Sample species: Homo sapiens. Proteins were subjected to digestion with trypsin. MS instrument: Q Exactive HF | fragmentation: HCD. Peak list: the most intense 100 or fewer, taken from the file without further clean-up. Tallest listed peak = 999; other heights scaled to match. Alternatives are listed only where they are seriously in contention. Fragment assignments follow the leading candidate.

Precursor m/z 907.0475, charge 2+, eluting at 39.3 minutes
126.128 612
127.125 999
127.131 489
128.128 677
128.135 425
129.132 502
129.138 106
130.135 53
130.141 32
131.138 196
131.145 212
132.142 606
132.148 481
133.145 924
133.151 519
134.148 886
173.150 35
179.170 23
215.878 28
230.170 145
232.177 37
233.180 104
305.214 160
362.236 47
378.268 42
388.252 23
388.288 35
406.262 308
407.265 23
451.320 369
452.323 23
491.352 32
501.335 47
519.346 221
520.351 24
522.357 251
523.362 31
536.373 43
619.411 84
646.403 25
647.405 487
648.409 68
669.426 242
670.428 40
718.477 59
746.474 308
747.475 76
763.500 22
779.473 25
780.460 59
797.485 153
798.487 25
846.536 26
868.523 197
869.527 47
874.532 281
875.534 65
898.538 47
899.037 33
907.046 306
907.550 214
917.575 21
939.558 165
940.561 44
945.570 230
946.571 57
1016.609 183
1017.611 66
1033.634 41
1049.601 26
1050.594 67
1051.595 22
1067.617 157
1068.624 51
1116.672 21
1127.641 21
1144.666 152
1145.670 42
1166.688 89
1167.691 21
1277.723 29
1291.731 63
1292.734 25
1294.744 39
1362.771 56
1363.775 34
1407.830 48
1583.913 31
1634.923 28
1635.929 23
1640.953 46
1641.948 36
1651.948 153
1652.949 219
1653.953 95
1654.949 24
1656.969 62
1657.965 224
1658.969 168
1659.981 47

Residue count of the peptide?
The peptide is 11 residues long.

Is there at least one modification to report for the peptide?
Yes, the peptide has a TMTpro tag on the N-terminus and a TMTpro tag on K11.

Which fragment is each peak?
- y1 +K[TMTpro], 451.320
- y2 +A, 522.357
- y3 +F, 669.426
- y4 +Q, 797.485
- y5 +A, 868.523
- y6 +A, 939.558
- y7 +Q, 1067.617
- y8 +V, 1166.688
- y9 +Q, 1294.744
- y10 +L, 1407.830
- b1 +[TMTpro]-T, 406.262
- b2 +L, 519.346
- b3 +Q, 647.405
- b4 +V, 746.474
- b5 +Q, 874.532
- b6 +A, 945.570
- b7 +A, 1016.609
- b8 +Q, 1144.666
- b9 +F, 1291.731
- b10 +A, 1362.771
- y4-18, 779.473
- y4-17, 780.460
- y7-17, 1050.594
- y9-17, 1277.723
- b2-18, 501.335
- b8-17, 1127.641
- a1, 378.268
- a2, 491.352
- a3, 619.411
- a4, 718.477
- a5, 846.536
- a6, 917.575
- a8, 1116.672
- p-17^2, 898.538
- p^2, 907.046
- cleaved tag, 305.214
- tag reporter, 126.128
- tag reporter, 127.125
- tag reporter, 127.131
- tag reporter, 128.128
- tag reporter, 128.135
- tag reporter, 129.132
- tag reporter, 129.138
- tag reporter, 130.135
- tag reporter, 130.141
- tag reporter, 131.138
- tag reporter, 131.145
- tag reporter, 132.142
- tag reporter, 132.148
- tag reporter, 133.145
- tag reporter, 133.151
- tag reporter, 134.148
- b1 iso1, 407.265
- y1 iso1, 452.323
- b2 iso1, 520.351
- y2 iso1, 523.362
- b3 iso1, 648.409
- y3 iso1, 670.428
- b4 iso1, 747.475
- y4 iso1, 798.487
- y5 iso1, 869.527
- b5 iso1, 875.534
- p-17^2 iso1, 899.037
- p^2 iso1, 907.550
- y6 iso1, 940.561
- b6 iso1, 946.571
- b7 iso1, 1017.611
- y7-17 iso1, 1051.595
- y7 iso1, 1068.624
- b8 iso1, 1145.670
- y8 iso1, 1167.691
- b9 iso1, 1292.734
- b10 iso1, 1363.775

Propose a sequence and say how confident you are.
1. [TMTpro]-TLQVQAAQFAK[TMTpro] (very strong, 99%)

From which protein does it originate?
Biogenesis of lysosome-related organelles complex 1 subunit 1 (BLOC1S1, P78537), residues 90 to 100.

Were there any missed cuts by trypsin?
Missed cleavages: none.